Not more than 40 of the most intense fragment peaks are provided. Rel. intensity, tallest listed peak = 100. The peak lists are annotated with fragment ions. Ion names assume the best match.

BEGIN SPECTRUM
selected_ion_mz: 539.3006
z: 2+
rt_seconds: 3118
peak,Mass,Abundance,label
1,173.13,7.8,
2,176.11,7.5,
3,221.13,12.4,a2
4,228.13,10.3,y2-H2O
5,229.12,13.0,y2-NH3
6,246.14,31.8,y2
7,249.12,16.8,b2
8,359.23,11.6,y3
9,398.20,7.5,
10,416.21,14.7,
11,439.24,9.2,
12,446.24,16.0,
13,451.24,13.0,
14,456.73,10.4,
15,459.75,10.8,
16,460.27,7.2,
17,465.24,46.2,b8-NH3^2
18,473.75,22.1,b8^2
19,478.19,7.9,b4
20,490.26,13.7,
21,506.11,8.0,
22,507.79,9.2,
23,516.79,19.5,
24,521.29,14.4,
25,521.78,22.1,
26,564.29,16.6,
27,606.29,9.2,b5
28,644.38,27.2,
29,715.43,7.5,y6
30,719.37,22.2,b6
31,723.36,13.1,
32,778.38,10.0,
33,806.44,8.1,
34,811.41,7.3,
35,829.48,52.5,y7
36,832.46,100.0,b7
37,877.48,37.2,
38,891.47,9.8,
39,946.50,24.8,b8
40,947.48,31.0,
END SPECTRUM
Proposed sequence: FTNDKIINL
Match confidence: secure, 99%
Modifications: none
Monoisotopic mass: 1076.5866 Da
Precursor error: +0.0 ppm
Matched intensity: 53%
Bond coverage: 7 of 8
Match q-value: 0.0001
Source protein: Endoplasmic reticulum membrane sensor NFE2L1 (NFE2L1, Q14494)
Location: 625-633
Taxon: Homo sapiens
Neutral mass: 1076.587 Da
Order not fixed by the main ion series: F1-T2

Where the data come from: Source species: Homo sapiens. Experimental condition: extract: HLA ligand immunoaffinity purification; method: Orbitrap Fusion Lumos DDA. Digestion protocol: none (no protease). Fragmentation technique: CID.